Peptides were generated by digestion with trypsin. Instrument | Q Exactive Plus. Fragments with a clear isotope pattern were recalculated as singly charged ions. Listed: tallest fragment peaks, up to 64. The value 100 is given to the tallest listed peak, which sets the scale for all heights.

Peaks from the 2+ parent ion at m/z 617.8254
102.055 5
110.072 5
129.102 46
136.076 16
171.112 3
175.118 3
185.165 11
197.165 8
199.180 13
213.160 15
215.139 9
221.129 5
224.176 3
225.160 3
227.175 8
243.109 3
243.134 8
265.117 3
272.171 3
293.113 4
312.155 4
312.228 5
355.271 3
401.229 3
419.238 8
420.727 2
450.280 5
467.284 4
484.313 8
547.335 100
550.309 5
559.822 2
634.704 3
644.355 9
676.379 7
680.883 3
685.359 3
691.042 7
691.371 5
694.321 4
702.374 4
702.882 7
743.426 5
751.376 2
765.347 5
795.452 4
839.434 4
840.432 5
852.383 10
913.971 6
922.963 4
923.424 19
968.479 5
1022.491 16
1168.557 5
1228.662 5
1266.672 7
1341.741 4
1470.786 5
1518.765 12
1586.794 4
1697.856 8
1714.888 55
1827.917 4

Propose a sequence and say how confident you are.
VLVASATMDTAR
Probability correct: 0.99

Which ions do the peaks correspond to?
{"175.118": "y1", "185.165": "a2", "213.160": "b2", "312.228": "b3", "694.321": "y6", "765.347": "y7", "852.383": "y8", "923.424": "y9", "1022.491": "y10"}

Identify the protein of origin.
Pre-mRNA-splicing factor ATP-dependent RNA helicase DHX16 (DHX16, O60231), residues 548 to 559.

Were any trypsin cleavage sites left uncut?
Missed sites: 0.